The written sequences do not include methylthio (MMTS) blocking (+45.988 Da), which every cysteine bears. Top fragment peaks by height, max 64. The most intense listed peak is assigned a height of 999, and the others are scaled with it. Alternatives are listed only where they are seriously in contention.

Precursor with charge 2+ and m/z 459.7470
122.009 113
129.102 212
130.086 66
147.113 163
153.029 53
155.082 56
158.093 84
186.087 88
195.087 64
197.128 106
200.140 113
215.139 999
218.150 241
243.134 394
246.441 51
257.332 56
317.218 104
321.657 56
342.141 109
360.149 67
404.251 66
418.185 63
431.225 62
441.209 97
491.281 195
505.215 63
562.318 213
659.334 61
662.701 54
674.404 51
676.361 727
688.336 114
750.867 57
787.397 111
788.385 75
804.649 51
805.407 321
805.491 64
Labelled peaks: 129.102 y1-H2O+ | 130.086 y1-NH3+ | 147.113 y1+ | 158.093 int. NA-CO | 186.087 int. NA | 200.140 y2-H2O+ | 215.139 a2+ | 218.150 y2+ | 243.134 b2+ | 317.218 y3+ | 360.149 int. NASS | 404.251 y4+ | 491.281 y5+ | 562.318 y6+ | 659.334 y7-NH3+ | 676.361 y7+ | 787.397 y8-H2O+ | 788.385 y8-NH3+ | 805.407 y8+
Putative peptide: LENASSVAK
Probability: 0.99
Mass error: -2.6 ppm
Share of listed intensity explained: 76%
Bond coverage: 8 of 8
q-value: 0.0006
Precursor neutral mass: 917.479 Da

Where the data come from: The sample material stems from Marchantia polymorpha. Proteolysis was carried out with trypsin. The mass spectrometer used was Orbitrap Exploris 480, with HCD as the fragmentation method.